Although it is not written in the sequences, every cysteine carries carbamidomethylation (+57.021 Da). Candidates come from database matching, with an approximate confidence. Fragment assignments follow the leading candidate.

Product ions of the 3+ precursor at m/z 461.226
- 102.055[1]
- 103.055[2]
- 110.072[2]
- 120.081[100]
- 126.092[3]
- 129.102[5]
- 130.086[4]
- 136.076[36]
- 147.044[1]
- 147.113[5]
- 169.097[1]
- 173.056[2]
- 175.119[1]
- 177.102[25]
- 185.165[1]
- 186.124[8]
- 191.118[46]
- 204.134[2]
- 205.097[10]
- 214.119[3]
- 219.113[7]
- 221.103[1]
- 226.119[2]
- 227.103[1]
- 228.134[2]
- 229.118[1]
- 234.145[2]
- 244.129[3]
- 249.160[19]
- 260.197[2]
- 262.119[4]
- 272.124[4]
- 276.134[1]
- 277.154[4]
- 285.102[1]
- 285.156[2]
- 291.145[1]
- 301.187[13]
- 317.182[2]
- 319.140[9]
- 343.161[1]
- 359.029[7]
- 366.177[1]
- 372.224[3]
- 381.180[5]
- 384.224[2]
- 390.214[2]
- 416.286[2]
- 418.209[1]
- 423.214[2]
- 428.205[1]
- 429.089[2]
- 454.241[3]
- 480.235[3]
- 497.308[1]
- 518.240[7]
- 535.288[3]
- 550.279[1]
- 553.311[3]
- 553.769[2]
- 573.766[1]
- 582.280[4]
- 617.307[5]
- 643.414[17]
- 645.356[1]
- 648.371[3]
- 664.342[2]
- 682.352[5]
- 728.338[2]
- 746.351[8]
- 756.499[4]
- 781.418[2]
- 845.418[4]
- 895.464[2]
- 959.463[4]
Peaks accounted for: 102.06: imm(E); 110.07: imm(H); 120.08: imm(F); 129.10: y1-H2O; 130.09: y1-NH3; 147.11: y1; 177.10: int. FG-CO; 186.12: int. NV-CO; 191.12: a2; 205.10: int. FG; 214.12: int. NV; 219.11: b2; 229.12: int. VE; 234.15: y2; 262.12: int. FN; 276.13: b3; 285.10: int. HM[Oxidation]; 317.18: y3-CH4SO; 319.14: int. GFN; 343.16: int. NVE; 366.18: int. EVH; 381.18: y3; 418.21: int. GFNV; 423.21: y7^2; 454.24: y4-CH4SO; 480.24: y8^2; 518.24: y4; 550.28: y10-CH4SO^2; 553.31: y5-CH4SO; 553.77: y9^2; 573.77: y10-NH3^2; 582.28: y10^2; 617.31: y5; 682.35: y6-CH4SO; 728.34: y6-H2O; 746.35: y6; 781.42: y7-CH4SO; 845.42: y7; 895.46: y8-CH4SO; 959.46: y8
Candidate: AFGFNVEVHM[Oxidation]SK
Certainty: 99%
Mods: oxidation on M10
Share of listed intensity explained: 67%
Backbone bonds with an ion: 10 of 11
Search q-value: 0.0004
Protein: Probable D-serine dehydratase (dsdA, B5Y6G7)
Protein's organism: Coprothermobacter proteolyticus
Observed mass: 1380.656 Da
Residues the ladder does not order: A1-F2

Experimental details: Conditions of this sample: organism: SEM1b microbial consortium (Ruminiclostridium thermocellum, Coprothermobacter proteolyticus, Methanothermobacter thermautotrophicus and others); material: cells from culture; medium: spruce cellulose medium; time: 38 h. Cleaved with trypsin. Setup: Q Exactive, HCD.